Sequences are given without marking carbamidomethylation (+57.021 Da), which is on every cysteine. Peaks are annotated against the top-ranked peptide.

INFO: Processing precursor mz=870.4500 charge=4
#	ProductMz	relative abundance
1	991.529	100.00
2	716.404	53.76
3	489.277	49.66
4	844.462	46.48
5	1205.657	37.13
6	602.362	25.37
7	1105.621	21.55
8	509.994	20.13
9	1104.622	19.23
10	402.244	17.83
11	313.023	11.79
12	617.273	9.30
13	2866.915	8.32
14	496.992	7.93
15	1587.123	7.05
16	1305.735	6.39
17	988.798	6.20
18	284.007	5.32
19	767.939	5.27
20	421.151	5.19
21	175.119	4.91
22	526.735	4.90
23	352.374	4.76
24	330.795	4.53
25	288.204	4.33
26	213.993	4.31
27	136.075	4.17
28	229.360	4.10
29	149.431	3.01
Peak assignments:
- 175.12: y1
- 288.20: y2
- 402.24: y3
- 489.28: y4
- 602.36: y5
- 716.40: y6
- 844.46: y7
- 991.53: y8
- 1104.62: y9
- 1205.66: y10
- 136.08: imm(Y)
- 1105.62: y9 iso1
Candidate sequences:
1. (pyro)-QELLEELPILYNSRIGCYVTIFQNISNLR: strong, 90%
Modified residues: cyclisation to pyroglutamate on the N-terminus
Theoretical neutral mass: 3477.7966 Da
Precursor error: -7.4 ppm
Share of listed intensity explained: 76%
From protein: Bridging integrator 2 (BIN2, Q9UBW5)
Observed mass: 3477.771 Da
Order taken from the database: Q1-V19

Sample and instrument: The analysed material came from Homo sapiens. The technique used to fragment the peptides was HCD.